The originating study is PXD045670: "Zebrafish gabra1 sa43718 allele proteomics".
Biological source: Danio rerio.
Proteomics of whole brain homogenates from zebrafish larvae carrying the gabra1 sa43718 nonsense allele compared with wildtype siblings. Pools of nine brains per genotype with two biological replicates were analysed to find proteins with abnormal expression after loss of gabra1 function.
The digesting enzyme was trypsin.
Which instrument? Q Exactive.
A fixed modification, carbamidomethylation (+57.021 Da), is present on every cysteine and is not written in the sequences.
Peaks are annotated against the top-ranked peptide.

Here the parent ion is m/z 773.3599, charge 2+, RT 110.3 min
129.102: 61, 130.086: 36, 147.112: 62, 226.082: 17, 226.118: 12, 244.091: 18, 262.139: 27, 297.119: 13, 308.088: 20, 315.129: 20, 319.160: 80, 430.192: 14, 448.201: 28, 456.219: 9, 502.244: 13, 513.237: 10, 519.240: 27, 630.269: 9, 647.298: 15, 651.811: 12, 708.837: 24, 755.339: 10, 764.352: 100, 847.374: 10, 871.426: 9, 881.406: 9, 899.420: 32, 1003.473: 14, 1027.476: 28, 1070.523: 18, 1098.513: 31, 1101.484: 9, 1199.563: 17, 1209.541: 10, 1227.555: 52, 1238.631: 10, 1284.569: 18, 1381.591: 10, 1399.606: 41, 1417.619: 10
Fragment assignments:
  129.102 y1-H2O
  130.086 y1-NH3
  147.112 y1
  226.082 b2-H2O
  244.091 b2
  262.139 y2
  297.119 b3-H2O
  315.129 b3
  319.160 y3
  430.192 y4-H2O
  448.201 y4
  502.244 y9(2+)
  519.240 y5
  630.269 y6-NH3
  647.298 y6
  651.811 y12(2+)
  708.837 y13(2+)
  764.352 precursor-H2O(2+)
  847.374 y8
  871.426 a8
  881.406 b8-H2O
  899.420 b8
  1003.473 y9
  1027.476 b9
  1070.523 a10
  1098.513 b10
  1101.484 y10-NH3
  1199.563 a11
  1209.541 b11-H2O
  1227.555 b11
  1284.569 b12
  1381.591 b13-H2O
  1399.606 b13
Likeliest peptide: ENALDRAEQAEGDK 0.99
Mods: none | Formula: C61H100N20O27 | Precursor error: -0.9 ppm | Matched intensity: 92% | Backbone bonds with an ion: 11 of 13 | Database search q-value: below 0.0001 | Taxon: Danio rerio | Observed mass: 1544.705 Da | Residues the ladder does not order: L4-D5, A7-E8